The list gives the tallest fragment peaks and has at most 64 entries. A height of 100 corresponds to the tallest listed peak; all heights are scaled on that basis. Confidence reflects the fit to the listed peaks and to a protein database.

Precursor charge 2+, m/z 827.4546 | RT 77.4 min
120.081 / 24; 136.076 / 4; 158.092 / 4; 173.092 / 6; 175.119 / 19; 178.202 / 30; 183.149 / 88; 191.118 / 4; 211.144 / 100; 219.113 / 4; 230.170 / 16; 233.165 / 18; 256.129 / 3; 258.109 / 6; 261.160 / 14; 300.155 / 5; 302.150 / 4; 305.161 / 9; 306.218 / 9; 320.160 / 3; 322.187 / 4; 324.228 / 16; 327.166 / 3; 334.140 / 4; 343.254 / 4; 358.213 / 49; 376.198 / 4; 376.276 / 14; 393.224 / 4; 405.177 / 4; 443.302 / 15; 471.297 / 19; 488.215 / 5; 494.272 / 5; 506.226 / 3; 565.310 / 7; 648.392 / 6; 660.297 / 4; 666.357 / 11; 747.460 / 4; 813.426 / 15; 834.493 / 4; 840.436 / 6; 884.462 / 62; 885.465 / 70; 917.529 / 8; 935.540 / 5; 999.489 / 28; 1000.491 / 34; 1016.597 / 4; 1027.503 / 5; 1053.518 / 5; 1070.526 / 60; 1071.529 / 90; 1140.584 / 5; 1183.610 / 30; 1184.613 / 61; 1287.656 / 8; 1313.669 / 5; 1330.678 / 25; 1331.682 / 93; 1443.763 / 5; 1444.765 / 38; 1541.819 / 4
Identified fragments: 175.119 is y1 +R, 322.187 is y2 +F, 393.224 is y3 +A, 494.272 is y4 +T, 565.310 is y5 +A, 666.357 is y6 +T, 813.426 is y7 +F, 884.462 is y8 +A, 999.489 is y9 +D, 1070.526 is y10 +A, 1183.610 is y11 +I, 1330.678 is y12 +F, 1443.763 is y13 +I, 211.144 is b2 +LP, 324.228 is b3 +I, 471.297 is b4 +F, 158.092 is y1-17, 305.161 is y2-17, 376.198 is y3-17, 306.218 is b3-18, 183.149 is a2, 443.302 is a4, 173.092 is int(TA), 191.118 is int(AF-28), 219.113 is int(AF), 233.165 is int(IF-28), 258.109 is int(ADA), 261.160 is int(IF), 300.155 is int(IAD), 302.150 is int(AFT-18), 320.160 is int(AFT), 334.140 is int(DAF), 358.213 is int(PIF), 405.177 is int(ADAF), 120.081 is immonium F, 885.465 is y8+i, 1000.491 is y9+i
Best hit: LPIFIADAFTATAFR (prob. 99%)
Monoisotopic mass: 1652.8926 Da
Explained intensity: 64%
Cleavages seen: 13 of 14
Observed mass: 1652.895 Da
Order not fixed by the main ion series: L1-P2

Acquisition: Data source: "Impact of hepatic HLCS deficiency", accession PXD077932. Organism(s): Mus musculus. Experimental condition: run type: fraction series; material: liver; genotype: Hlcs floxed; time: 24 h fasted; tmt mix: eGFP-injected control and iCre-injected Hlcs liver knockout; fraction: 12. Digestion was done with trypsin. Note that the data were acquired on Orbitrap Fusion Lumos with HCD fragmentation.